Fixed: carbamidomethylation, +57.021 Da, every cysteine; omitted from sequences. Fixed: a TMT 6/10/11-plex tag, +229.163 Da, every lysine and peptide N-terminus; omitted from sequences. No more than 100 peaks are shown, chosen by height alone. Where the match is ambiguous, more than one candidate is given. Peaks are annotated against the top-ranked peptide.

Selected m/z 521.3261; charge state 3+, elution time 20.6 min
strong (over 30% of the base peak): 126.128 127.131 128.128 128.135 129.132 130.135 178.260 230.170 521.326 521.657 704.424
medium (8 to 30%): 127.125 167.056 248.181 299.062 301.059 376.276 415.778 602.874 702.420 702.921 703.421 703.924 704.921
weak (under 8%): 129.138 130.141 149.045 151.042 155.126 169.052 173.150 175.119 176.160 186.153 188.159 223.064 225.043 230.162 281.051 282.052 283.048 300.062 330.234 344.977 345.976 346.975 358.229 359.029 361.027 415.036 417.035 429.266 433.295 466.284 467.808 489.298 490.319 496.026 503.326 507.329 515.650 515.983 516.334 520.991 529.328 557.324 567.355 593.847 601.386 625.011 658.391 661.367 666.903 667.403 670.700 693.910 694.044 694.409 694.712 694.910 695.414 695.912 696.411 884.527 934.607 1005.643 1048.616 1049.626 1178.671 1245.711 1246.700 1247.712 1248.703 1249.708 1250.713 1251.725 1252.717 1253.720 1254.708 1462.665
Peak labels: tag reporter = 126.128, tag reporter = 127.125, tag reporter = 127.131, tag reporter = 128.128, tag reporter = 128.135, tag reporter = 129.132, tag reporter = 129.138, tag reporter = 130.135, tag reporter = 130.141, intact tag = 230.170, a1 = 330.234, b1 = 358.229, y1 = 376.276, b2 = 429.266, y5^2 = 467.808, y6^2 = 503.326, precursor-NH3^3 = 515.650, precursor-NH3^3+i = 515.983, precursor^3 = 521.326, precursor^3+i = 521.657, a3 = 529.328, b3 = 557.324, y7^2 = 567.355, b8^2 = 593.847, y8^2 = 602.874, y5 = 934.607, y6 = 1005.643
First choice: QAQAGGSKK
Confidence: 0.90
Modifications: only the fixed ones; Formula: C59[13C]12H123N16[15N]3O19; Calculated mass: 1560.9556 Da; Bonds covered: 5 of 8; Measured neutral mass: 1560.956 Da

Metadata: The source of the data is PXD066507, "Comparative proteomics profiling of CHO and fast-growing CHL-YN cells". Species sampled: Cricetulus griseus. The protease used was trypsin. Instrument: Orbitrap Fusion Lumos; fragmentation: HCD.